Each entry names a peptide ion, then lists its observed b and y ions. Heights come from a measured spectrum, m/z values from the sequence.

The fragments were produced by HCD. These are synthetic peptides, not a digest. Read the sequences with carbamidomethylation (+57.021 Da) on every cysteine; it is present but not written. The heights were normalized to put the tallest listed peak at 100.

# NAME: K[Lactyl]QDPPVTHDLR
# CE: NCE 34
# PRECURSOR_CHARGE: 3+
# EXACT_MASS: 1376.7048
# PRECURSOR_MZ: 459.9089
ProductMz & I(rel) & Annotation \\
175.119 & 45 & y1 \\
270.648 & 13 & y4²⁺ \\
288.203 & 100 & y2 \\
321.172 & 8 & y5²⁺ \\
329.182 & 16 & b2 \\
370.706 & 2 & y6²⁺ \\
403.230 & 19 & y3 \\
419.233 & 29 & y7²⁺ \\
444.209 & 21 & b3 \\
467.759 & 45 & y8²⁺ \\
540.289 & 20 & y4 \\
541.262 & 8 & b4 \\
638.314 & 4 & b5 \\
641.337 & 48 & y5 \\
737.383 & 2 & b6 \\
740.405 & 17 & y6 \\
837.458 & 56 & y7 \\
934.510 & 9 & y8 \\
END

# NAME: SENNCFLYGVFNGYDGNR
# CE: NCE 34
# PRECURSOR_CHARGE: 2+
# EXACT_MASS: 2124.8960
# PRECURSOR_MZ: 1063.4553
ProductMz & I(rel) & Annotation \\
175.119 & 44 & y1 \\
217.082 & 11 & b2 \\
289.162 & 3 & y2 \\
331.125 & 7 & b3 \\
346.183 & 100 & y3 \\
445.168 & 10 & b4 \\
461.210 & 9 & y4 \\
605.198 & 7 & b5 \\
624.274 & 5 & y5 \\
681.295 & 15 & y6 \\
795.338 & 20 & y7 \\
942.406 & 35 & y8 \\
1041.475 & 15 & y9 \\
1098.496 & 71 & y10 \\
1261.560 & 64 & y11 \\
1374.644 & 34 & y12 \\
1521.712 & 14 & y13 \\
1681.743 & 5 & y14 \\
END

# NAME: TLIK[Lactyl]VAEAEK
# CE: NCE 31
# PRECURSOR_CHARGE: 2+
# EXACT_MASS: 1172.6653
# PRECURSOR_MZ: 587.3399
ProductMz & I(rel) & Annotation \\
147.113 & 55 & y1 \\
215.139 & 100 & b2 \\
274.140 & 1 & y5²⁺ \\
276.155 & 10 & y2 \\
314.207 & 31 & b5²⁺ \\
347.193 & 20 & y3 \\
349.726 & 1 & b6²⁺ \\
414.247 & 1 & b7²⁺ \\
423.732 & 7 & y7²⁺ \\
480.274 & 39 & y8²⁺ \\
514.287 & 5 & b9²⁺ \\
528.339 & 9 & b4 \\
536.816 & 6 & y9²⁺ \\
547.272 & 43 & y5 \\
627.408 & 1 & b5 \\
646.341 & 62 & y6 \\
846.457 & 73 & y7 \\
898.524 & 1 & b8 \\
959.541 & 58 & y8 \\
1072.625 & 5 & y9 \\
END

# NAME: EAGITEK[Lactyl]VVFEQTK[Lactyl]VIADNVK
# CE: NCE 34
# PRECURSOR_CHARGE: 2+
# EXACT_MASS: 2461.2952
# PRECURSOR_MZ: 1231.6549
ProductMz & I(rel) & Annotation \\
147.113 & 49 & y1 \\
201.087 & 36 & b2 \\
258.108 & 73 & b3 \\
475.251 & 40 & y4 \\
546.288 & 97 & y5 \\
659.372 & 100 & y6 \\
1059.604 & 37 & y9 \\
1187.663 & 51 & y10 \\
1316.706 & 38 & y11 \\
1463.774 & 68 & y12 \\
1562.842 & 63 & y13 \\
END

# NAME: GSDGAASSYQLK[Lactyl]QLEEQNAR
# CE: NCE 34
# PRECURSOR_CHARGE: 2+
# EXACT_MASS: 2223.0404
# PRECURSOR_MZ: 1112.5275
ProductMz & I(rel) & Annotation \\
145.061 & 4 & b2 \\
175.119 & 17 & y1 \\
246.156 & 13 & y2 \\
260.088 & 10 & b3 \\
317.109 & 7 & b4 \\
360.199 & 18 & y3 \\
388.146 & 13 & b5 \\
459.183 & 7 & b6 \\
488.258 & 34 & y4 \\
546.215 & 4 & b7 \\
617.300 & 47 & y5 \\
746.343 & 49 & y6 \\
859.427 & 56 & y7 \\
924.369 & 4 & b10 \\
987.485 & 73 & y8 \\
1037.453 & 4 & b11 \\
1187.601 & 100 & y9 \\
1300.686 & 73 & y10 \\
1428.744 & 61 & y11 \\
1591.807 & 41 & y12 \\
1678.839 & 37 & y13 \\
1765.871 & 34 & y14 \\
1836.909 & 10 & y15 \\
END

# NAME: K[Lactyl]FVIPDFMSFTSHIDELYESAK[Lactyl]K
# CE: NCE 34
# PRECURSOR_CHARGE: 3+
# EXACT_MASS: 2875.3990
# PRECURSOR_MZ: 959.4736
ProductMz & I(rel) & Annotation \\
147.113 & 6 & y1 \\
347.229 & 28 & y2 \\
348.192 & 66 & b2 \\
418.266 & 6 & y3 \\
447.260 & 100 & b3 \\
505.298 & 15 & y4 \\
560.344 & 4 & b4 \\
634.341 & 8 & y5 \\
797.404 & 10 & y6 \\
870.428 & 2 & y14²⁺ \\
910.488 & 4 & y7 \\
913.944 & 3 & y15²⁺ \\
979.464 & 2 & y16²⁺ \\
1039.531 & 6 & y8 \\
1052.998 & 6 & y17²⁺ \\
1154.558 & 13 & y9 \\
1159.038 & 21 & y19²⁺ \\
1215.580 & 4 & y20²⁺ \\
1265.596 & 2 & b21²⁺ \\
1267.642 & 9 & y10 \\
1404.701 & 10 & y11 \\
1491.733 & 10 & y12 \\
1592.780 & 8 & y13 \\
1739.849 & 2 & y14 \\
1826.881 & 5 & y15 \\
1957.921 & 2 & y16 \\
END

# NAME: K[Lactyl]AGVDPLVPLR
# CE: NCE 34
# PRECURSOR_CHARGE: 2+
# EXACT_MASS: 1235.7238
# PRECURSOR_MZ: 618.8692
ProductMz & I(rel) & Annotation \\
175.119 & 14 & y1 \\
272.160 & 23 & b2 \\
288.203 & 2 & y2 \\
329.182 & 30 & b3 \\
347.734 & 2 & y6²⁺ \\
385.256 & 36 & y3 \\
405.248 & 1 & y7²⁺ \\
428.250 & 4 & b4 \\
484.324 & 5 & y4 \\
543.277 & 7 & b5 \\
597.408 & 2 & y5 \\
640.330 & 1 & b6 \\
694.461 & 100 & y6 \\
753.414 & 2 & b7 \\
809.488 & 20 & y7 \\
852.483 & 2 & b8 \\
908.556 & 4 & y8 \\
965.578 & 41 & y9 \\
1036.615 & 17 & y10 \\
END

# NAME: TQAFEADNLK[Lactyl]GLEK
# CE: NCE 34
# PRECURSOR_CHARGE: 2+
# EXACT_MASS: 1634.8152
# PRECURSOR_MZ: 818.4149
ProductMz & I(rel) & Annotation \\
147.113 & 43 & y1 \\
276.155 & 58 & y2 \\
301.151 & 7 & b3 \\
389.239 & 47 & y3 \\
448.219 & 43 & b4 \\
577.262 & 13 & b5 \\
763.326 & 23 & b7 \\
873.504 & 84 & y7 \\
1059.568 & 100 & y9 \\
1188.611 & 31 & y10 \\
END

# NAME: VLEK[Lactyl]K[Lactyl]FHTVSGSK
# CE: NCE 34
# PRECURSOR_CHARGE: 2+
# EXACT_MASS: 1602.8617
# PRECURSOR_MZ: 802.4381
ProductMz & I(rel) & Annotation \\
147.113 & 40 & y1 \\
213.160 & 76 & b2 \\
234.145 & 23 & y2 \\
291.166 & 33 & y3 \\
342.202 & 16 & b3 \\
378.198 & 88 & y4 \\
477.267 & 36 & y5 \\
531.783 & 8 & y9²⁺ \\
542.318 & 15 & b4 \\
578.314 & 58 & y6 \\
631.841 & 34 & y10²⁺ \\
696.362 & 24 & y11²⁺ \\
715.373 & 74 & y7 \\
742.435 & 6 & b5 \\
752.904 & 39 & y12²⁺ \\
862.442 & 100 & y8 \\
1026.562 & 16 & b7 \\
1062.558 & 89 & y9 \\
1127.609 & 12 & b8 \\
1226.678 & 6 & b9 \\
1262.674 & 46 & y10 \\
1391.717 & 49 & y11 \\
1504.801 & 6 & y12 \\
END

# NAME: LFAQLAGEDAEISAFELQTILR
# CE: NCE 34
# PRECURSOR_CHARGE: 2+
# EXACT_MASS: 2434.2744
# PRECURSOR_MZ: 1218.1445
ProductMz & I(rel) & Annotation \\
175.119 & 29 & y1 \\
261.160 & 63 & b2 \\
288.203 & 15 & y2 \\
332.197 & 31 & b3 \\
401.287 & 9 & y3 \\
460.255 & 37 & b4 \\
502.335 & 18 & y4 \\
573.340 & 12 & b5 \\
630.393 & 16 & y5 \\
644.377 & 6 & b6 \\
701.398 & 2 & b7 \\
743.477 & 31 & y6 \\
830.441 & 4 & b8 \\
872.520 & 19 & y7 \\
1016.505 & 2 & b10 \\
1019.588 & 26 & y8 \\
1052.550 & 4 & y19²⁺ \\
1090.625 & 27 & y9 \\
1145.547 & 3 & b11 \\
1177.658 & 100 & y10 \\
1290.742 & 53 & y11 \\
1419.784 & 35 & y12 \\
1490.821 & 38 & y13 \\
1605.848 & 36 & y14 \\
1734.891 & 15 & y15 \\
1791.912 & 63 & y16 \\
1862.949 & 44 & y17 \\
1976.033 & 11 & y18 \\
END

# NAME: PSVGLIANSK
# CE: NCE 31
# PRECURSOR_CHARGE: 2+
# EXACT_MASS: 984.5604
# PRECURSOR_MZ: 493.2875
ProductMz & I(rel) & Annotation \\
147.113 & 38 & y1 \\
185.092 & 100 & b2 \\
234.145 & 26 & y2 \\
284.160 & 39 & b3 \\
341.182 & 11 & b4 \\
348.188 & 26 & y3 \\
419.225 & 61 & y4 \\
454.266 & 7 & b5 \\
532.309 & 38 & y5 \\
567.350 & 2 & b6 \\
638.387 & 1 & b7 \\
645.393 & 19 & y6 \\
702.414 & 100 & y7 \\
752.430 & 1 & b8 \\
801.483 & 78 & y8 \\
839.462 & 3 & b9 \\
888.515 & 97 & y9 \\
END

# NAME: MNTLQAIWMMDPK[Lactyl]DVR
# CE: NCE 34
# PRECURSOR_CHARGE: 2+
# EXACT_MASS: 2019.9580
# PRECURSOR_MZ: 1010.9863
ProductMz & I(rel) & Annotation \\
175.119 & 18 & y1 \\
246.091 & 12 & b2 \\
274.187 & 36 & y2 \\
347.138 & 15 & b3 \\
460.222 & 3 & b4 \\
588.281 & 3 & b5 \\
659.318 & 3 & b6 \\
686.383 & 100 & y5 \\
801.410 & 2 & y6 \\
932.451 & 8 & y7 \\
1063.491 & 12 & y8 \\
1249.570 & 33 & y9 \\
1362.654 & 12 & y10 \\
1433.692 & 12 & y11 \\
1561.750 & 3 & y12 \\
1674.834 & 2 & y13 \\
END